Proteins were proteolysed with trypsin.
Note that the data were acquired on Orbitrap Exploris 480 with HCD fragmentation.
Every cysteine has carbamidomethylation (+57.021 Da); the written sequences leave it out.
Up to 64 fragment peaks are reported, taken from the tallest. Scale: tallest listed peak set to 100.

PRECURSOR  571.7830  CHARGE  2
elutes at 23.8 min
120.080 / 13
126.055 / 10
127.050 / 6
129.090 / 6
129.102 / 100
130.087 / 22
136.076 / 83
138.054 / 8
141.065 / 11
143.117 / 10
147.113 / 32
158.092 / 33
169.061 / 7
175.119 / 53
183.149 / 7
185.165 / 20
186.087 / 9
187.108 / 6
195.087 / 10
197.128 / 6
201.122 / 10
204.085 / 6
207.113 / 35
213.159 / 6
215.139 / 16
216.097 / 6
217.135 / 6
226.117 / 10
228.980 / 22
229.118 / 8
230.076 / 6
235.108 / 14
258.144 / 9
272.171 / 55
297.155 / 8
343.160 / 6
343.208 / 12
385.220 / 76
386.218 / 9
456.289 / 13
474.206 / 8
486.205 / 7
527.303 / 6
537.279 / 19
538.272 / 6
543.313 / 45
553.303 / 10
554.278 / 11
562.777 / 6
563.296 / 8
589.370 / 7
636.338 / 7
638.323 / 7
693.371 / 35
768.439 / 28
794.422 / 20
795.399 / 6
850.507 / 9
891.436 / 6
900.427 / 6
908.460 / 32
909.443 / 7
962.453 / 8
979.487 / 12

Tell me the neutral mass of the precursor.
1141.551 Da, obtained as 2 × (m/z − 1.00728).

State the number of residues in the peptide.
10 residues.

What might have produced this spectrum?
YANTGVAQYR
Confidence: confident, 99%

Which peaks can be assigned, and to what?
{"immonium Y": 136.076, "y1+": 175.119, "y6+": 693.371, "a2+": 207.113, "y1-NH3+": 158.092, "y8+": 908.460, "y7+": 794.422, "y4+": 537.279, "b2+": 235.108, "y9+": 979.487, "internal-TGV": 258.144, "y5+": 636.338, "y8-NH3+": 891.436, "p-H2O++": 562.777}

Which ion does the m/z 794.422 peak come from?
It is y7+ at m/z 794.422: the last 7 residues (TGVAQYR), charge 1+.

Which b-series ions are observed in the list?
b2.

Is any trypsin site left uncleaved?
No missed sites.

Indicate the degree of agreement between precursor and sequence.
-0.2 ppm, based on a calculated m/z of 571.7831.